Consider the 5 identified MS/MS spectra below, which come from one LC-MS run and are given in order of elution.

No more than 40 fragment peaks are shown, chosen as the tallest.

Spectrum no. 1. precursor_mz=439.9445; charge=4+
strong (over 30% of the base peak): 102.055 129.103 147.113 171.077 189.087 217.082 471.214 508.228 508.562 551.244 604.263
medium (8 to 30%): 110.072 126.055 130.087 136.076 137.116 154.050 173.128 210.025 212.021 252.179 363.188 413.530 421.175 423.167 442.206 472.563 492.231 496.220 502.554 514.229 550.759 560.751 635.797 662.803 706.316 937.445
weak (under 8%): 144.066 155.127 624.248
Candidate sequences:
#1 SEESSHYSTEKESEK (0.99)
Formula: C71H109N19O33; Precursor neutral mass: 1755.749 Da; Stretches of unproven order: S1-E2, S5-H6, S8-K11, S13-E14
What each peak is:
- 147.11: y1+
- 363.19: y3+
- 492.23: y4+
- 937.45: y8+
- 550.76: y9++
- 662.80: y11++
- 442.21: y11+++
- 706.32: y12++
- 471.21: y12+++
- 514.23: y13+++
- 217.08: b2+
- 129.10: y1-H2O+
- 130.09: y1-NH3+
- 189.09: a2+
- 102.06: immonium E
- 110.07: immonium H
- 136.08: immonium Y

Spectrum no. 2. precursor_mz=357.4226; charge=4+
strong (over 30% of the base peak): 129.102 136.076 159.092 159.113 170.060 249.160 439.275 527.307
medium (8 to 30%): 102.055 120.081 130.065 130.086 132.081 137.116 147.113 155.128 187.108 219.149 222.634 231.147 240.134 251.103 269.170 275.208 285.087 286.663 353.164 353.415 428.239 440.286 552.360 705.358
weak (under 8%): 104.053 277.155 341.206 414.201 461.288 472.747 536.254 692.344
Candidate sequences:
#1 WDYEKN[Deamidated]EWKK (0.99)
Formula: C67H91N15O20; Precursor neutral mass: 1425.661 Da; Stretches of unproven order: D2-K5, N6-E7
What each peak is:
- 147.11: y1+
- 275.21: y2+
- 461.29: y3+
- 231.15: y3++
- 705.36: y5+
- 414.20: y9+++
- 129.10: y1-H2O+
- 130.09: y1-NH3+
- 222.63: y3-NH3++
- 286.66: y4-H2O++
- 472.75: y7-H2O++
- 353.16: parent-NH3++++
- 102.06: immonium E
- 136.08: immonium Y
- 159.09: immonium W
- 353.42: parent-NH3++++ 13C

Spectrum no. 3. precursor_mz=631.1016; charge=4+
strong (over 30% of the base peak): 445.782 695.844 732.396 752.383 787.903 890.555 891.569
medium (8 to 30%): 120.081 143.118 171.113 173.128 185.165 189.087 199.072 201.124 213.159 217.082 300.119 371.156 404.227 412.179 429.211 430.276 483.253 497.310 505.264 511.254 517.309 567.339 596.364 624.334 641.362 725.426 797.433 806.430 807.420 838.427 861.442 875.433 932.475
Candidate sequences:
#1 SGGNLVLVGLGSEM[Oxidation]TTVPLLHAAIR (0.90)
Formula: C110H189N31O34S; Precursor neutral mass: 2520.377 Da; Stretches of unproven order: S1-L5, V6-L7, V8-L10, G11-M14, T15-V17, P18-L20, A22-R25
What each peak is:
- 430.28: y4+
- 567.34: y5+
- 890.56: y8+
- 445.78: y8++
- 596.36: y11++
- 806.43: y15++
- 429.21: b5+
- 641.36: b7+
- 797.43: y15-H2O++
- 412.18: b5-NH3+
- 511.25: b6-NH3+
- 624.33: b7-NH3+

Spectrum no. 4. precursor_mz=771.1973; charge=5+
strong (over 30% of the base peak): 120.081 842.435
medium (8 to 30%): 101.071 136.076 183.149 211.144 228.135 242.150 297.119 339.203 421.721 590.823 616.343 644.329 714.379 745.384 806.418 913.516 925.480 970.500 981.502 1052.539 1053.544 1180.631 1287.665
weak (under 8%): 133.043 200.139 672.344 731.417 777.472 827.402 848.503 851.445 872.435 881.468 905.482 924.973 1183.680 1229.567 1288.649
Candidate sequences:
#1 QVYQIVKPLNPNFC[Carbamidomethyl]FLQC[Carbamidomethyl]TSAYPLQPEDVNLR (0.90)
Formula: C174H267N45O50S2; Precursor neutral mass: 3850.950 Da; Stretches of unproven order: Q1-V2, Y3-V6, K7-N10, P11-N12, F13-C14, Q17-A21, P23-L24, D28-R32
What each peak is:
- 616.34: y5+
- 745.38: y6+
- 842.44: y7+
- 421.72: y7++
- 970.50: y8+
- 1180.63: y10+
- 590.82: y10++
- 672.34: y11++
- 1229.57: y20++
- 228.14: b2+
- 731.42: b6+
- 1183.68: b10+
- 851.45: b14++
- 924.97: b15++
- 981.50: b16++
- 714.38: b6-NH3+
- 101.07: a1+
- 200.14: a2+
- 183.15: int PL-CO
- 211.14: int PL
- 242.15: int QI
- 339.20: int PLQ
- 120.08: immonium F
- 133.04: immonium C(cam)
- 136.08: immonium Y
- 925.48: b15++ 13C

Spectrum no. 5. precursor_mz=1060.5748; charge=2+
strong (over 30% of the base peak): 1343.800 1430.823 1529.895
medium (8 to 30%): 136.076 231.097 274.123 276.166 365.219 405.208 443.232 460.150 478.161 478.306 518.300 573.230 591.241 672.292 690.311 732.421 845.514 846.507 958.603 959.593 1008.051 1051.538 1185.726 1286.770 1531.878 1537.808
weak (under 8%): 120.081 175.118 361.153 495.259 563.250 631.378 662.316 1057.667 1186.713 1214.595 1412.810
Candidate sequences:
#1 TESC[Carbamidomethyl]LVSGTQVLLTLLETR (0.99)
Formula: C90H158N24O32S; Precursor neutral mass: 2119.135 Da; Stretches of unproven order: T1-E2, S3-C4
What each peak is:
- 175.12: y1+
- 276.17: y2+
- 405.21: y3+
- 518.30: y4+
- 631.38: y5+
- 732.42: y6+
- 845.51: y7+
- 958.60: y8+
- 1057.67: y9+
- 1185.73: y10+
- 1286.77: y11+
- 1343.80: y12+
- 1430.82: y13+
- 1529.90: y14+
- 231.10: b2+
- 478.16: b4+
- 591.24: b5+
- 690.31: b6+
- 1412.81: y13-H2O+
- 460.15: b4-H2O+
- 573.23: b5-H2O+
- 672.29: b6-H2O+
- 563.25: a5+
- 662.32: a6+
- 274.12: int C[Carbamidomethyl]L
- 361.15: int SC[Carbamidomethyl]L

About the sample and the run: Source species: Homo sapiens. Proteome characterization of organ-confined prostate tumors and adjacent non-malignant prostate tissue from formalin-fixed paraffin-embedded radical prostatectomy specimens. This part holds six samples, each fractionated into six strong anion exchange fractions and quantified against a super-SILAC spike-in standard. Recorded for this sample: material: prostate tissue, FFPE radical prostatectomy; extract: whole cell protein extract, FASP digest; method: super-SILAC spike-in, SAX fractionation, Q Exactive. Enzyme: trypsin. Fragmentation technique: HCD.